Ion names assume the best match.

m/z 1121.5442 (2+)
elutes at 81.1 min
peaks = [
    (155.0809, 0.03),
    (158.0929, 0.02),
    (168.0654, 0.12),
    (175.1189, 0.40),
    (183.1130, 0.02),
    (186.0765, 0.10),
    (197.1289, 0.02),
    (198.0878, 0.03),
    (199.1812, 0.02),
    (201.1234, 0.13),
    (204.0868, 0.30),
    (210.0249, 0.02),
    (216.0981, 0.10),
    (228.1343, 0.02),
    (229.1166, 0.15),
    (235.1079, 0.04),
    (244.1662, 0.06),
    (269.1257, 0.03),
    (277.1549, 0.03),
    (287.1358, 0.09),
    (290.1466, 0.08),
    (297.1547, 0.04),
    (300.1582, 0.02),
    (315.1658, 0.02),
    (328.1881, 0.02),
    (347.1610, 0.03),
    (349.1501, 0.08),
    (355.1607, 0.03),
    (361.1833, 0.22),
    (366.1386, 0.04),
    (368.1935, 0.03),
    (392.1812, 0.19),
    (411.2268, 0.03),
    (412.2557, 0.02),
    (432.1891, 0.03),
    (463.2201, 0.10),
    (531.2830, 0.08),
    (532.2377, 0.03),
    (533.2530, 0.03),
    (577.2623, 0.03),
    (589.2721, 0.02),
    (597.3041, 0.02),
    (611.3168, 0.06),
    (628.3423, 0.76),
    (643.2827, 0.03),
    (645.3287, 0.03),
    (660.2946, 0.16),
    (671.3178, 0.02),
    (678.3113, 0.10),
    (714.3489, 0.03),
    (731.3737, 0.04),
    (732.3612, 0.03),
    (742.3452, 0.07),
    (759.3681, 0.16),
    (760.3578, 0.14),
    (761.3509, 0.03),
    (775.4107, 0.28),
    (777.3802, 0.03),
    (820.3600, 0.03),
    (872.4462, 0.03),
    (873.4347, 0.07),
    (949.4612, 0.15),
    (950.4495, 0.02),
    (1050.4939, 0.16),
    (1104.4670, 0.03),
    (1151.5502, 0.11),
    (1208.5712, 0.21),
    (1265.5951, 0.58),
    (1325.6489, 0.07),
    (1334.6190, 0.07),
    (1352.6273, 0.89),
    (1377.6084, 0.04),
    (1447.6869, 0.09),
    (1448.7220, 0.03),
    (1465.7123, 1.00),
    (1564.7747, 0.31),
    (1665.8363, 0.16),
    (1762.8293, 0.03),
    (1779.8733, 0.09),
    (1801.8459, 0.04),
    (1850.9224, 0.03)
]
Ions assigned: y1 175.1189 | y2 290.1466 | y3 361.1833 | y5 531.2830 | y6 628.3423 | y7 775.4107 | y10 1151.5502 | y11 1208.5712 | y12 1265.5951 | y13 1352.6273 | y14 1465.7123 | y15 1564.7747 | y16 1665.8363 | y17 1779.8733 | y18 1850.9224 | b2 229.1166 | b3 392.1812 | b4 463.2201 | b5 577.2623 | b6 678.3113 | b7 777.3802 | y1-NH3 158.0929 | y6-NH3 611.3168 | y13-H2O 1334.6190 | y14-H2O 1447.6869 | y17-NH3 1762.8293 | b6-H2O 660.2946 | b7-H2O 759.3681 | b7-NH3 760.3578 | b8-H2O 872.4462 | b8-NH3 873.4347 | a2 201.1234 | PG internal 155.0809 | NT-H2O internal 198.0878 | NT internal 216.0981 | YA internal 235.1079 | ANT-H2O internal 269.1257 | LY internal 277.1549 | ANT internal 287.1358 | NTV-H2O internal 297.1547 | IAD internal 300.1582 | NTV internal 315.1658 | YAN internal 349.1501
Proposed peptide: DLYANTVLSGGSTM[Carbamidomethyl]FPGIADR
Match confidence: leaning, 75%
Competing matches: none close

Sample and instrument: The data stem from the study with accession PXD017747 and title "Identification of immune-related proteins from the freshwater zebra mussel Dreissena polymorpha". Organism of origin: Dreissena polymorpha. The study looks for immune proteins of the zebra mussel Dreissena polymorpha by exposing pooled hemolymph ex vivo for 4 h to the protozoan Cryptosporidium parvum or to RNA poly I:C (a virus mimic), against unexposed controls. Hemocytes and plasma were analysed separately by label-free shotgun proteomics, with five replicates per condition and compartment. The enzyme used for digestion was trypsin. Acquired on Q Exactive HF.